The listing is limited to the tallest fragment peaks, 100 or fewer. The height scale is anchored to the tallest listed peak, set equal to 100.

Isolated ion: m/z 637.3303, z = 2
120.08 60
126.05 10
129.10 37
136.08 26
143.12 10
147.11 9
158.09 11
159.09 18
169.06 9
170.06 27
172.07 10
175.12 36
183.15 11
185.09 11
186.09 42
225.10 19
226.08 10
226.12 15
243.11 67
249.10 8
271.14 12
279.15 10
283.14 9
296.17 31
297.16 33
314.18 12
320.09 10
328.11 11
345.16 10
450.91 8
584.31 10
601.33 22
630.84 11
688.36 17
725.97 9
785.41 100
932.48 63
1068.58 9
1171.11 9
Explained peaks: 175.12 [y1 +R], 601.33 [y5], 688.36 [y6 +S], 785.41 [y7 +P], 932.48 [y8 +F], 186.09 [b2 +AN], 243.11 [b3 +G], 584.31 [y5-NH3], 169.06 [b2-NH3], 225.10 [b3-H2O], 226.08 [b3-NH3], 158.09 [a2], 172.07 [internal-NG], 185.09 [internal-PS], 271.14 [internal-NGV], 120.08 [immonium F]
Proposed peptide: ANGVFPSPLTDR
Confidence: 99%
Mods: none
Chemical formula: C56H88N16O18
Calculated mass: 1272.6463 Da
Matched intensity: 59%
Backbone bonds with an ion: 7 of 11
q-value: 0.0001
Neutral mass: 1272.646 Da
Cleavage: one end was not made by the enzyme
Residues the ladder does not order: A1-N2, P8-D11

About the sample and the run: Conditions of this sample: material: conidial surface peptides (trypsin shaving); medium: potato dextrose agar. The protease used was trypsin. Acquired on Q Exactive HF.